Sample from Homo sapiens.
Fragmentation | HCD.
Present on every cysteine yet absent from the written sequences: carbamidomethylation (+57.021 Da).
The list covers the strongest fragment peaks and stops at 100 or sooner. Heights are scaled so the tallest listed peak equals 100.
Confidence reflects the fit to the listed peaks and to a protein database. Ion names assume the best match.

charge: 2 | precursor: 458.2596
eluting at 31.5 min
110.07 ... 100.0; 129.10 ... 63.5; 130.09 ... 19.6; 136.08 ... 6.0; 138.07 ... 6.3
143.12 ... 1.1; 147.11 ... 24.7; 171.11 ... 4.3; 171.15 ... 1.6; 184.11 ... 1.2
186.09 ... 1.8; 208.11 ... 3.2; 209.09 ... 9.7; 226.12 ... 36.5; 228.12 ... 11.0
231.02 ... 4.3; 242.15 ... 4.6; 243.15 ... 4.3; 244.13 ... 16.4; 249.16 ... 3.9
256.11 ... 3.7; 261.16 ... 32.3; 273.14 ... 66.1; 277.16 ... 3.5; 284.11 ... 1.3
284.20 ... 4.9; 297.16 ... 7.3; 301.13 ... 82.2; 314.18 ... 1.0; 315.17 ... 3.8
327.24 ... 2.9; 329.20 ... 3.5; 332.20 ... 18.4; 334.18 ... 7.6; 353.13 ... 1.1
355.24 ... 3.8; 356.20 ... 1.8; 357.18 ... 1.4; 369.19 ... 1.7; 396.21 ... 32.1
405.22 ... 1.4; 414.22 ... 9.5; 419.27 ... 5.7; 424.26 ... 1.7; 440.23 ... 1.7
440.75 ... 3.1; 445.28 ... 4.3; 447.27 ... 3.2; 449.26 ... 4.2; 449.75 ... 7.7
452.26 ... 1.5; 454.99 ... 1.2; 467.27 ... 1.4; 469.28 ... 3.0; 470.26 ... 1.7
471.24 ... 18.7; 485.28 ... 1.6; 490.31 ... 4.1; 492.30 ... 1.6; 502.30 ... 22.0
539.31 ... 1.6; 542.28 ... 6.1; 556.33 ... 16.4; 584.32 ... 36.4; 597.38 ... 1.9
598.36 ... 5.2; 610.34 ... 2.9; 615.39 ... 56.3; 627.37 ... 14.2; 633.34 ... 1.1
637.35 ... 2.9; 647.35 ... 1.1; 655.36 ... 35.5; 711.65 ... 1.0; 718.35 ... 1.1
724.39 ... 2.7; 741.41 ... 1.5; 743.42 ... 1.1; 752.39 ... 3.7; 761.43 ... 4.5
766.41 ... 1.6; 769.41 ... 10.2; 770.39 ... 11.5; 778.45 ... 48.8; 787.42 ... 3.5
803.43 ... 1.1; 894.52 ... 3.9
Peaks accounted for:
147.11  y1
261.16  y2
332.20  y3
445.28  y4
502.30  y5
615.39  y6
778.45  y7
301.13  b2
414.22  b3
471.24  b4
584.32  b5
655.36  b6
769.41  b7
129.10  y1-H2O
130.09  y1-NH3
243.15  y2-H2O
244.13  y2-NH3
314.18  y3-H2O
315.17  y3-NH3
485.28  y5-NH3
598.36  y6-NH3
396.21  b3-H2O
637.35  b6-H2O
273.14  a2
556.33  a5
627.37  a6
741.41  a7
449.26  parent-H2O++
449.75  parent-NH3++
143.12  int. LG-CO
171.11  int. LG
186.09  int. AN
242.15  int. GLA
249.16  int. YL-CO
277.16  int. YL
284.20  int. LGL
334.18  int. YLG
355.24  int. LGLA
356.20  int. GLAN
447.27  int. YLGL
110.07  H immonium
136.08  Y immonium
Best candidate: HYLGLANK [99%]
Molecular formula: C42H66N12O11; Theoretical neutral mass: 914.4974 Da; Taxon: Homo sapiens